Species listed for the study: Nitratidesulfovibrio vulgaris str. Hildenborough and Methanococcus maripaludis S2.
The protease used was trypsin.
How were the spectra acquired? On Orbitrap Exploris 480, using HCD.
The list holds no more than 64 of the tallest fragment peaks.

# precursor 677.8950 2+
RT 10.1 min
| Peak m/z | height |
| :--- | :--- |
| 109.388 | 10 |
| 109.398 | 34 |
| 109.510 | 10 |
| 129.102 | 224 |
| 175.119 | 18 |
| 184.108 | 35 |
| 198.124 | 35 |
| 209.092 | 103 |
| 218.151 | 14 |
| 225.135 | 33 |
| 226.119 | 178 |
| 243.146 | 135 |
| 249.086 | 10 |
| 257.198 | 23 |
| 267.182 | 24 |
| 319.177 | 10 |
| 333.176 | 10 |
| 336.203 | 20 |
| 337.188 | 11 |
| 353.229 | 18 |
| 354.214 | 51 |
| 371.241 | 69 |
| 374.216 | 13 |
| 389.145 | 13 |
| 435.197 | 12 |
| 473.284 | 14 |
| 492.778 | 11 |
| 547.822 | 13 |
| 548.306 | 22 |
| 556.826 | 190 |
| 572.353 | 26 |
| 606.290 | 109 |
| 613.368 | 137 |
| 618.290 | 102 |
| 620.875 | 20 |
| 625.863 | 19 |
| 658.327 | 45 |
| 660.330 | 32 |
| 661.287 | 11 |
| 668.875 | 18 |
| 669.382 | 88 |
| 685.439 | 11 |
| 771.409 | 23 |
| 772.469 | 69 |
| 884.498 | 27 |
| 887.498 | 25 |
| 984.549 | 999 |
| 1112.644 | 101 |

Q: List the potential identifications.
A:
1. NKKPDSIVVAAGR - 99%

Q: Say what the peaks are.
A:
175.119,y1
225.135,b2-H2O
226.119,b2-NH3
243.146,b2
257.198,int(KK)
353.229,b3-H2O
354.214,b3-NH3
371.241,b3
374.216,y4
473.284,y5
492.778,y10^2+
547.822,y11-H2O^2+
556.826,y11^2+
572.353,y6
620.875,y12^2+
669.382,parent-NH3^2+
685.439,y7
772.469,y8
887.498,y9
984.549,y10
1112.644,y11

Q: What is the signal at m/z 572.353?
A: The peak at m/z 572.353 is the ion y6, which here means the last 6 residues (VVAAGR), charge 1+.

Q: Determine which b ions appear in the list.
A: b2 and b3.